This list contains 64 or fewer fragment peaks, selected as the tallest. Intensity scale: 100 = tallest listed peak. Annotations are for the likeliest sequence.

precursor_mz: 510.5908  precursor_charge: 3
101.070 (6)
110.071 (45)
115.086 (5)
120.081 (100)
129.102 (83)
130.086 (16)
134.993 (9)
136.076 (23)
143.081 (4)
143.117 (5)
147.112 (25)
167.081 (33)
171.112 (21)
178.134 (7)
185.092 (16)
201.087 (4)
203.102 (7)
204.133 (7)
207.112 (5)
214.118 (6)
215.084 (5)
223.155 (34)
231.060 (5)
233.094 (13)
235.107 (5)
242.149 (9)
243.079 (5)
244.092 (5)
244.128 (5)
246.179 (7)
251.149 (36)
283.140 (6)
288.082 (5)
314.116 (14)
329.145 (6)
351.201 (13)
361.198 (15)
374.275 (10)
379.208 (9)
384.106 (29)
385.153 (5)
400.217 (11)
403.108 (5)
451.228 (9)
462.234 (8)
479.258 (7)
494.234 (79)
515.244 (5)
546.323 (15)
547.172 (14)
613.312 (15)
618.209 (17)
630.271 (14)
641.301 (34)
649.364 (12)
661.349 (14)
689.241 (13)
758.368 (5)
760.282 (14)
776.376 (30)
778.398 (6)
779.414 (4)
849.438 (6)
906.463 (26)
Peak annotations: 147.112 (y1 +K), 246.179 (y2 +V), 374.275 (y3 +K), 546.323 (y5 +GD), 661.349 (y6 +D), 776.376 (y7 +D), 251.149 (b2 +HI), 379.208 (b3 +Q), 494.234 (b4 +D), 641.301 (b5 +F), 129.102 (y1-H2O), 130.086 (y1-NH3), 758.368 (y7-H2O), 361.198 (b3-H2O), 223.155 (a2), 231.060 (DD internal), 244.092 (QD internal), 244.128 (DK internal), 288.082 (DDG internal), 400.217 (GDKV internal), 403.108 (DDGD internal), 101.070 (immonium Q), 110.071 (immonium H), 120.081 (immonium F)
Top candidate: HIQDFLDDGDKVK
How sure: 0.99
Close rivals: n/a
Mods: none | Molecular formula: C67H104N18O23 | Theoretical neutral mass: 1528.7522 Da | Intensity explained: 58% | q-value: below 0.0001 | Precursor neutral mass: 1528.751 Da | Order not shown by the fragments: H1-I2, G9-D10
Further peaks fit a co-eluting peptide: IGAEAVQFGK [z=2] - 171.112 (b2), 204.133 (y2), 242.149 (b3), 351.201 (y3), 479.258 (y4), 649.364 (y6), 849.438 (y8), 906.463 (y9)

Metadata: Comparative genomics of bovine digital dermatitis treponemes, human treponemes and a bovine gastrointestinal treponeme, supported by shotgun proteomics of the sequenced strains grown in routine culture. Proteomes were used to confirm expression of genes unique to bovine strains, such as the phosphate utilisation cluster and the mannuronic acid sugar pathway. Conditions of this sample: material: cell pellet. The proteins had been digested by trypsin. Instrument of acquisition: Q Exactive.